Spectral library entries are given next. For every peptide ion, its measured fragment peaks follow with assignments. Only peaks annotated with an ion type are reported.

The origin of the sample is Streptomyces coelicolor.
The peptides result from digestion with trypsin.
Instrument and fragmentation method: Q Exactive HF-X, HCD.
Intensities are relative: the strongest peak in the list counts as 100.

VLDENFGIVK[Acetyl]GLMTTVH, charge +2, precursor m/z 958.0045
110.07 : 27 (Imm-H)
120.08 : 16 (Imm-F)
126.09 : 23 (Imm-K(ac)-17)
156.08 : 100 (y1)
185.16 : 59 (a2)
201.12 : 10 (internal TV)
213.16 : 31 (b2)
229.12 : 11 (internal LD)
244.09 : 15 (internal EN)
245.08 : 28 (internal DE)
255.14 : 28 (y2)
262.12 : 13 (internal NF)
270.18 : 12 (internal VK[Acetyl])
319.14 : 11 (internal NFG)
327.20 : 8 (internal VK[Acetyl]G)
328.19 : 36 (b3)
341.22 : 9 (internal K[Acetyl]GL)
356.19 : 25 (y3)
358.16 : 12 (internal LDE)
359.12 : 34 (internal DEN)
432.22 : 7 (internal NFGI)
440.29 : 11 (internal GIVK[Acetyl])
457.24 : 50 (y4)
506.19 : 14 (internal DENF)
554.24 : 17 (b5-17)
571.27 : 9 (b5)
588.28 : 33 (y5)
718.34 : 12 (b6)
758.39 : 67 (y7)
775.36 : 10 (b7)
871.42 : 10 (b8-17)
928.49 : 53 (y8)
1027.56 : 54 (y9)
1140.64 : 9 (y10)
1197.67 : 41 (y11)
1344.74 : 11 (y12)
Confidence: 99%

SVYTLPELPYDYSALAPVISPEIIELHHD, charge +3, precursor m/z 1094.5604
110.07 : 16 (Imm-H)
136.08 : 82 (Imm-Y)
159.11 : 42 (a2)
169.13 : 26 (internal PV-28)
187.11 : 56 (b2)
197.13 : 40 (internal PV)
201.12 : 9 (internal IS)
227.10 : 38 (internal PE)
237.12 : 11 (internal YT-28)
247.11 : 50 (internal YT-18)
263.14 : 15 (internal VY)
265.12 : 25 (internal YT)
271.10 : 23 (y2)
282.18 : 11 (internal LAP)
310.21 : 10 (internal PVI)
340.19 : 44 (internal LPE)
350.17 : 29 (b3)
376.15 : 38 (internal PYD)
397.24 : 10 (internal PVIS)
408.16 : 29 (y3)
433.21 : 100 (b4-18)
451.22 : 47 (b4)
521.24 : 15 (y4)
536.31 : 14 (a5)
539.21 : 18 (internal PYDY)
546.29 : 49 (b5-18)
564.30 : 14 (b5)
626.24 : 11 (internal PYDYS)
650.29 : 17 (y5)
697.29 : 19 (internal PYDYSA)
715.33 : 23 (internal PELPYD)
749.90 : 11 (y13(2+))
763.37 : 17 (y6)
876.46 : 11 (y7)
1102.55 : 46 (y9)
1189.58 : 45 (y10)
1302.68 : 19 (y11)
1498.79 : 87 (y13)
1569.83 : 20 (y14)
Confidence: 99%